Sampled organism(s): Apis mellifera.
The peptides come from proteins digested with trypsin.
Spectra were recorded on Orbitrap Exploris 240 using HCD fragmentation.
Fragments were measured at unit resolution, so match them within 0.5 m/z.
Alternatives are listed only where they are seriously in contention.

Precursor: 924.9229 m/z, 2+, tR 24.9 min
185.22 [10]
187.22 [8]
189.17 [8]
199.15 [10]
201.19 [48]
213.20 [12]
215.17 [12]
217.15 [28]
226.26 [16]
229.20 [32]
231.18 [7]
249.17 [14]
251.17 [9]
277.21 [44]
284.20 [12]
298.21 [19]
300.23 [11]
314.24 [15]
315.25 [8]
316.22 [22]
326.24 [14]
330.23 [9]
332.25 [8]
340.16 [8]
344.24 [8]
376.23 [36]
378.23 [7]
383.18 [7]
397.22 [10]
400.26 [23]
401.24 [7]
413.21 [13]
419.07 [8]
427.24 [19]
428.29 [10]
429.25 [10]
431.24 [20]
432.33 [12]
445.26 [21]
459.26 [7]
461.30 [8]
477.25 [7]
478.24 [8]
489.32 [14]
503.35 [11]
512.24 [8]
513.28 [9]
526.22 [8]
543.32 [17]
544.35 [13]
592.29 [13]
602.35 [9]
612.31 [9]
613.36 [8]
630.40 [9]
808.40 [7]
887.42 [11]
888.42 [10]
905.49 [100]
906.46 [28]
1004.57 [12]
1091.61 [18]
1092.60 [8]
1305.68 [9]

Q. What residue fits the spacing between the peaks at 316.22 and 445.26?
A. Delta = 129.04; match: glutamate (E) (residue mass 129.04).

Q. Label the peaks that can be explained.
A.
478.24 y_4
592.29 y_5
808.40 y_7
905.49 y_8
1004.57 y_9
1091.61 y_10
1305.68 y_12
229.20 b_2
316.22 b_3
445.26 b_4
544.35 b_5
217.15 y_2-17
461.30 y_4-17
887.42 y_8-18
298.21 b_3-18
427.24 b_4-18
201.19 a_2
906.46 y_8 13C
1092.60 y_10 13C

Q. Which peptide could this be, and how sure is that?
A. DISEVDVSVPSENDESK (99%)

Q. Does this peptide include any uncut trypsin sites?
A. None present.

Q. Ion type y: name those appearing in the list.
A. y4, y5, y7, y8, y9, y10 and y12.

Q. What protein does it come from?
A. Eukaryotic translation initiation factor 5B (408556, A0A7M7GQQ5), residues 157 to 173.

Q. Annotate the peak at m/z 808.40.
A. The peak at m/z 808.40 belongs to y_7, i.e. the last 7 residues (SENDESK), charge 1+.